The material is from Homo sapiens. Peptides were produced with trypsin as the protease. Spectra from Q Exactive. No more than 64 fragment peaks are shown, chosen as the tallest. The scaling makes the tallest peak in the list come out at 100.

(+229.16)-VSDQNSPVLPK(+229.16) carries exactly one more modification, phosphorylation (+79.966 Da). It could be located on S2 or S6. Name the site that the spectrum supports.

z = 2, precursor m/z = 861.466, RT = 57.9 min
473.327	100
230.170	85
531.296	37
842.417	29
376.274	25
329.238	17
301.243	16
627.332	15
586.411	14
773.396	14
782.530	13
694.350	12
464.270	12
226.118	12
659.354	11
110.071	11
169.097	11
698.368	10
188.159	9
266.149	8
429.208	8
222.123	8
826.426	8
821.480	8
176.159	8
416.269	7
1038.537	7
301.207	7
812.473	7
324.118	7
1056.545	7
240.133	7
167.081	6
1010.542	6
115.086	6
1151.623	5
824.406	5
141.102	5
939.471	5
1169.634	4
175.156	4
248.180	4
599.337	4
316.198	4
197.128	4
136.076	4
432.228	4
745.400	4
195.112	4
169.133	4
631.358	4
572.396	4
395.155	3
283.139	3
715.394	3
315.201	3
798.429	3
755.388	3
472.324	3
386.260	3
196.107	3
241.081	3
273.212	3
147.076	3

Localized to S6: (+229.16)-VSDQNS(+79.97)PVLPK(+229.16). b3 at 531.296, b4 at 659.354 and b5 at 773.396 can be explained by S6 but not by S2.

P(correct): 0.99
Ions assigned:
169.13 → int(PV-CO)
197.13 → int(PV)
230.17 → whole tag
301.24 → a1
329.24 → b1
376.27 → y1
416.27 → b2
473.33 → y2
531.30 → b3
586.41 → y3
631.36 → a4
659.35 → b4
745.40 → a5
755.39 → b5-H2O
773.40 → b5
782.53 → y5
812.47 → precursor-H3PO4++
842.42 → b6-H3PO4
939.47 → b7-H3PO4
1038.54 → b8-H3PO4
1151.62 → b9-H3PO4